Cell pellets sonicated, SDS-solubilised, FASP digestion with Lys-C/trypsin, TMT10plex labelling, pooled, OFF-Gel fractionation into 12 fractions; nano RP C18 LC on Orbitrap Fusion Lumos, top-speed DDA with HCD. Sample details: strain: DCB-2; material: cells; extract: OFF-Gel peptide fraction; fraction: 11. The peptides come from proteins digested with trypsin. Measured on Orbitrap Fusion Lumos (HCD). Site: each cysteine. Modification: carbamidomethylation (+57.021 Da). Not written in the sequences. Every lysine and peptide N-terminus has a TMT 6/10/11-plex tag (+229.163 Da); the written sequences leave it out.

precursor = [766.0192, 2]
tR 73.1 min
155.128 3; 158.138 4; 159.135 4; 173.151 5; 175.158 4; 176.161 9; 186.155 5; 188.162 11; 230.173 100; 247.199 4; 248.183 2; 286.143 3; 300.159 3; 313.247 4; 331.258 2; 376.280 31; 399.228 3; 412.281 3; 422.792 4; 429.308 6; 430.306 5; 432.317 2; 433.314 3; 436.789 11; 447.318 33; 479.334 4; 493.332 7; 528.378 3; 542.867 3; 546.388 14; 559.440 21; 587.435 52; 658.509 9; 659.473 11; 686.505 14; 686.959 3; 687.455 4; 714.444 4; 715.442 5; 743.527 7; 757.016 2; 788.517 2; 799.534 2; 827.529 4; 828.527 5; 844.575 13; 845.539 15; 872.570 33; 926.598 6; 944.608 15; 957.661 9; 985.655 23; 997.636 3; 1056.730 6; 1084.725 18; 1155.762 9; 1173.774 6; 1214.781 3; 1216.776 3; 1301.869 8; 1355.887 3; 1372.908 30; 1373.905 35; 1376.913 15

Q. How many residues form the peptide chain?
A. 8 amino acid residues.

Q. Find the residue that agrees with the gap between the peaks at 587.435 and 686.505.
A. The separation is 99.070, consistent with valine (V) at residue mass 99.068.

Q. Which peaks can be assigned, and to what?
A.
230.173,intact tag
286.143,internal VGE
300.159,internal GEL
376.280,y1+
399.228,internal VGEL
429.308,y2-H2O+
436.789,b4++
447.318,y2+
493.332,b5++
528.378,y3-H2O+
542.867,b6++
546.388,y3+
559.440,a1+
587.435,b1+
658.509,a2+
659.473,y4+
686.505,b2+
743.527,b3+
757.016,precursor-H2O++
788.517,y5+
827.529,y6-H2O+
844.575,a4+
845.539,y6+
872.570,b4+
926.598,y7-H2O+
944.608,y7+
957.661,a5+
985.655,b5+
1056.730,a6+
1084.725,b6+
1155.762,b7+

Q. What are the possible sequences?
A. KVGELVAK (confidence 99%)

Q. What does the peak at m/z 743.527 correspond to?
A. That's b3+ at m/z 743.527, in other words the first 3 residues (KVG), charge 1+.

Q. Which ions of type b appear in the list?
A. b1, b2, b3, b4, b5, b6 and b7.

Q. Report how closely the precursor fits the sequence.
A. Expected m/z 766.0130; deviation +8.2 ppm.

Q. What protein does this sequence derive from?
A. Large ribosomal subunit protein uL18 (rplR, B8G1Y2), residues 78 to 85.